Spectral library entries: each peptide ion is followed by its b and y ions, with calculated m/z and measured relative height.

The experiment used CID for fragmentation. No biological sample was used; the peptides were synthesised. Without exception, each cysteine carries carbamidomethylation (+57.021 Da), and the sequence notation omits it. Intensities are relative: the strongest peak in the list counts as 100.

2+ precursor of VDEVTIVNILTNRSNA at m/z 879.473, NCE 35
291.13 4 y3
344.15 12 b3
443.21 11 b4
447.23 16 y4
544.26 13 b5
561.27 34 y5
607.85 2 y11++
657.35 29 b6
658.37 10 y12++
662.32 97 y6
707.90 6 y13++
734.41 57 b13++
756.41 31 b7
772.43 8 y14++
775.41 72 y7
777.93 36 b14++
829.94 7 y15++
834.95 69 b15++
870.46 43 b8
888.49 18 y8
983.54 44 b9
1002.53 100 y9
1096.62 39 b10
1101.60 85 y10
1197.67 25 b11
1214.69 23 y11
1311.72 10 b12
1315.73 33 y12
1414.80 2 y13
1467.82 29 b13
1554.85 10 b14

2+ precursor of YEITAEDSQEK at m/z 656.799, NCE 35
276.16 3 y2
293.11 67 b2
404.21 2 y3
406.20 21 b3
491.25 11 y4
507.24 13 b4
510.75 15 y9++
575.27 1 y10++
578.28 13 b5
606.27 22 y5
707.32 8 b6
735.32 51 y6
806.35 52 y7
822.35 6 b7
907.40 100 y8
909.38 4 b8
1020.48 84 y9
1037.44 3 b9
1149.53 3 y10
1166.48 4 b10

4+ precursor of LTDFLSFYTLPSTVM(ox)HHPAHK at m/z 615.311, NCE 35
215.14 4 b2
291.81 1 y7+++
330.17 2 b3
355.21 1 y3
419.88 12 y11+++
437.21 4 y7++
452.26 2 y4
457.57 3 y12+++
477.23 4 b4
486.75 2 y8++
491.25 3 y13+++
537.27 2 y9++
545.61 7 y14+++
580.79 4 y10++
589.32 2 y5
590.32 8 b5
594.63 11 y15+++
629.31 100 y11++
661.34 11 y17+++
669.66 1 b17+++
677.35 3 b6
685.85 6 y12++
710.36 9 y18+++
725.69 2 b19+++
726.38 2 y6
736.38 21 y13++
748.70 38 y19+++
771.38 3 b20+++
782.38 14 y20+++
817.91 11 y14++
824.42 6 b7
873.41 4 y7
891.44 5 y15++
935.46 14 b16++
987.48 2 b8
991.50 3 y17++
1052.51 2 b18++
1088.53 5 b9

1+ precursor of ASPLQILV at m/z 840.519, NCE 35
369.21 1 b4
472.31 3 y4
497.27 9 b5
610.36 68 b6
682.45 50 y6
723.44 100 b7

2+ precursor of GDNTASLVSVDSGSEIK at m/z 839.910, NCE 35
388.15 2 b4
389.24 2 y3
459.18 4 b5
476.27 3 y4
510.76 1 y10++
533.29 5 y5
546.22 2 b6
620.33 18 y6
659.30 7 b7
735.35 34 y7
758.37 18 b8
811.40 4 y16++
834.42 1 y8
921.45 100 y9
944.47 6 b10
1020.52 49 y10
1059.50 4 b11
1133.60 12 y11
1146.53 2 b12
1203.55 2 b13
1220.64 29 y12
1290.58 1 b14
1291.67 7 y13
1392.72 1 y14
1419.62 2 b15
1532.71 5 b16

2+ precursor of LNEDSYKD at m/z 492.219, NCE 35
228.13 34 b2
262.14 12 y2
314.13 3 y5++
357.18 17 b3
378.66 6 y6++
425.20 66 y3
435.68 15 y7++
472.20 33 b4
512.24 28 y4
559.24 11 b5
627.26 42 y5
722.30 27 b6
756.30 100 y6
850.39 18 b7
870.35 29 y7

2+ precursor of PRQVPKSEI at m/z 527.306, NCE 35
254.16 6 b2
261.14 2 y2
289.67 6 b5++
348.18 6 y3
353.72 22 b6++
382.22 5 b3
397.24 22 b7++
461.76 100 b8++
476.27 5 y4
478.78 6 y8++
481.29 99 b4
573.32 53 y5
578.34 5 b5
672.39 2 y6
706.44 64 b6
793.47 8 b7
800.45 2 y7

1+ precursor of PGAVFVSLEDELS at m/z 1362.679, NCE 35
472.26 6 b5
571.32 24 b6
658.36 5 b7
771.44 8 b8
792.36 1 y7
891.43 2 y8
900.48 22 b9
1015.51 48 b10
1038.50 4 y9
1144.55 59 b11
1257.64 100 b12

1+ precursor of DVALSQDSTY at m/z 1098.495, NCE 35
399.22 12 b4
485.19 4 y4
486.26 12 b5
613.25 20 y5
614.31 23 b6
700.28 51 y6
729.34 56 b7
813.36 37 y7
816.37 38 b8
884.40 47 y8
917.42 100 b9